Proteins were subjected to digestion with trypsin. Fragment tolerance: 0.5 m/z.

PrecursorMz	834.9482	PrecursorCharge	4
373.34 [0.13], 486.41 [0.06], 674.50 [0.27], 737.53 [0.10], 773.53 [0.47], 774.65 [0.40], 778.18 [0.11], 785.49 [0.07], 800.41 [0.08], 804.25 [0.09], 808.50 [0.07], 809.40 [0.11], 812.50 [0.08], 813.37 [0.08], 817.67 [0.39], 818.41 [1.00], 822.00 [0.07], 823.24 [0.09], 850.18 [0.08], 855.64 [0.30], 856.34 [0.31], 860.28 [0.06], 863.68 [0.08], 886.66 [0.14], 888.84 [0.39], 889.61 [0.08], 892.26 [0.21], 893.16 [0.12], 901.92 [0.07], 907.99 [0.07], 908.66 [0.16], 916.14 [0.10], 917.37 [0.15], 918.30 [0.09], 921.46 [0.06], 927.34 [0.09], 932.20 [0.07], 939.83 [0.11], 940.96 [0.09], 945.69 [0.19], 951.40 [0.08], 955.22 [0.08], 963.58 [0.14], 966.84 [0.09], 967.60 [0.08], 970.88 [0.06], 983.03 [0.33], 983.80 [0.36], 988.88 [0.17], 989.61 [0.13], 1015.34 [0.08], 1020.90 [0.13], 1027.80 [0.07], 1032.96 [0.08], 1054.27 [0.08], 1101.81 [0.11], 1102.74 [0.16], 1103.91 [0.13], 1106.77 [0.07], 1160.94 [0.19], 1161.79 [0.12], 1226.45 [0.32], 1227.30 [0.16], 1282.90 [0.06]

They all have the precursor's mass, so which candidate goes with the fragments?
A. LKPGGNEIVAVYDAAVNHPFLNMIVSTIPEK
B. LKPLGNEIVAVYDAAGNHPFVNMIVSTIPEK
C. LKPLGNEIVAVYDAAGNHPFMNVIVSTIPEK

B - LKPLGNEIVAVYDAAGNHPFVNMIVSTIPEK.

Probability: 99%
Peak annotations:
| m/z | ion |
|---|---|
| 373.34 | y3 |
| 486.41 | y4 |
| 674.50 | y6 |
| 773.53 | y7 |
| 886.66 | y8 |
| 892.26 | y16 2+ |
| 1020.90 | y19 2+ |
| 1032.96 | y29 3+ |
| 778.18 | b15 2+ |
| 932.20 | b18 2+ |
| 1054.27 | b20 2+ |
| 1160.94 | b22 2+ |
| 1226.45 | b23 2+ |
| 1282.90 | b24 2+ |
| 888.84 | b25 3+ |
| 951.40 | b27 3+ |
| 1106.77 | a11 |
| 863.68 | y15 2+ or b17 2+ |